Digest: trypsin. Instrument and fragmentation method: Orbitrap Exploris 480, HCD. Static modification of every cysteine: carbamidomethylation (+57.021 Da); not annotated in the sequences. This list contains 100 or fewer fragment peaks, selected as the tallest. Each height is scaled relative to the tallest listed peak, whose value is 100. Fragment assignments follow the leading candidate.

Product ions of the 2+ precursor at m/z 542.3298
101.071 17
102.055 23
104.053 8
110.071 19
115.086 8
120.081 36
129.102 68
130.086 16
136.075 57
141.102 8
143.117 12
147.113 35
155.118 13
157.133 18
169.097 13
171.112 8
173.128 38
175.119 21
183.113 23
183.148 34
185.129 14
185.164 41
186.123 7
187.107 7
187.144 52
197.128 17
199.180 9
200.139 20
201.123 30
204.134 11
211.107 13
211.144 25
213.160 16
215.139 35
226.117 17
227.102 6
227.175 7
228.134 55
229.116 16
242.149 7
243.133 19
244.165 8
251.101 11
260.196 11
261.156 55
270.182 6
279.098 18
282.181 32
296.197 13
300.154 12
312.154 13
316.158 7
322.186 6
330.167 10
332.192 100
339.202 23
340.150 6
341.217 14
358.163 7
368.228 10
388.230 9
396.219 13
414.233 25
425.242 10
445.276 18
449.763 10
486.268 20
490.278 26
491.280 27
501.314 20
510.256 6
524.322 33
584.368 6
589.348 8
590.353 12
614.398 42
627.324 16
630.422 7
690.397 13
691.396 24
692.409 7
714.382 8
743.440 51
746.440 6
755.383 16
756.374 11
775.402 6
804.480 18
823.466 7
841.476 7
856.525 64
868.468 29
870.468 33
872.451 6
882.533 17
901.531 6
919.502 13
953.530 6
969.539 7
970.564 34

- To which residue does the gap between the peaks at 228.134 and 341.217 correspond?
  Here the gap is 113.083, a match for leucine or isoleucine (L/I) with its residue mass of 113.084.

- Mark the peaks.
  175.119,y1
388.230,y3
501.314,y4
614.398,y5
743.440,y6
856.525,y7
970.564,y8
228.134,b2
341.217,b3
211.107,b2-17
200.139,a2
102.055,E immonium

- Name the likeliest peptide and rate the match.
  INLELLNVR
Probability: 0.99

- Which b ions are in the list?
  b2 and b3.

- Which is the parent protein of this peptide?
  TolC family protein (DWX27_21245, A0AAQ0LJM1, Bacteroides intestinalis), residues 171 to 179; number of other genes with the same peptide: 12.

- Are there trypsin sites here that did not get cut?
  No site was missed.

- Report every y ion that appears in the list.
  y1, y3, y4, y5, y6, y7 and y8.